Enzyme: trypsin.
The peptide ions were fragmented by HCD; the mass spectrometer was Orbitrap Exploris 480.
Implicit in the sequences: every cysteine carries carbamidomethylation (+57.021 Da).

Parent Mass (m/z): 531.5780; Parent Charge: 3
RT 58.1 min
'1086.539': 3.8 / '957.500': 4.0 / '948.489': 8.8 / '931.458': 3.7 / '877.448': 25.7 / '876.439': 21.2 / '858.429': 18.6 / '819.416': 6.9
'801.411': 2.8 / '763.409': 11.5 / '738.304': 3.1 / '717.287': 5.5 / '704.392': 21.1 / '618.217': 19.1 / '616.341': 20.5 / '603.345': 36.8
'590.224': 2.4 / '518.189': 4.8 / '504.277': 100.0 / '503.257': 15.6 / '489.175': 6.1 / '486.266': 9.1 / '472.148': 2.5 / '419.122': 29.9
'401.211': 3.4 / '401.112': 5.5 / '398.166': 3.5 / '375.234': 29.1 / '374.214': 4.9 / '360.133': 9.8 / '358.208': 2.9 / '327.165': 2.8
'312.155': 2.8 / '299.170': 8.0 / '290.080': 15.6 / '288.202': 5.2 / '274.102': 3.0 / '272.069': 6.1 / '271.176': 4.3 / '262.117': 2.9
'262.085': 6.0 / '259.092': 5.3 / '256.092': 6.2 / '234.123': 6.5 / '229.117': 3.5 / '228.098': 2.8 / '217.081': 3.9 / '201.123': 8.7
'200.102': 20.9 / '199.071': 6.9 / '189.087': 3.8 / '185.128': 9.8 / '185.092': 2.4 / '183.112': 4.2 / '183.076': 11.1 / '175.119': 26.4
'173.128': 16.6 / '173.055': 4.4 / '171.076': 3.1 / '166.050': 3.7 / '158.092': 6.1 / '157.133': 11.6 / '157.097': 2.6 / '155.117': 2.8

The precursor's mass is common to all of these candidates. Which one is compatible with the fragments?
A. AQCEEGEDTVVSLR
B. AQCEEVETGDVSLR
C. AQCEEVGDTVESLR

AQCEEVGDTVESLR, choice C.

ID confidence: confident, 99%
Fragment matches: 157.097 internal-VG | 158.092 y1-NH3+ | 173.055 internal-GD | 173.128 internal-TV-CO | 175.119 y1+ | 183.076 b2-NH3+ | 183.112 internal-TV-H2O | 189.087 internal-DT-CO | 199.071 internal-DT-H2O | 200.102 b2+ | 201.123 internal-TV | 217.081 internal-DT | 229.117 internal-EV | 256.092 internal-GDT-H2O | 259.092 internal-EE | 262.085 internal-CE-CO | 271.176 y2-NH3+ | 272.069 internal-CE-H2O | 274.102 internal-GDT | 288.202 y2+ | 290.080 internal-CE | 358.208 y3-NH3+ | 360.133 b3+ | 375.234 y3+ | 401.112 internal-CEE-H2O | 401.211 y7-H2O++ | 419.122 internal-CEE | 472.148 b4-NH3+ | 486.266 y4-H2O+ | 489.175 b4+ | 504.277 y4+ | 518.189 internal-CEEV | 590.224 a5+ | 603.345 y5+ | 618.217 b5+ | 704.392 y6+ | 717.287 b6+ | 801.411 y7-H2O+ | 819.416 y7+ | 858.429 y8-H2O+ | 876.439 y8+ | 957.500 y9-H2O+ | 1086.539 y10-H2O+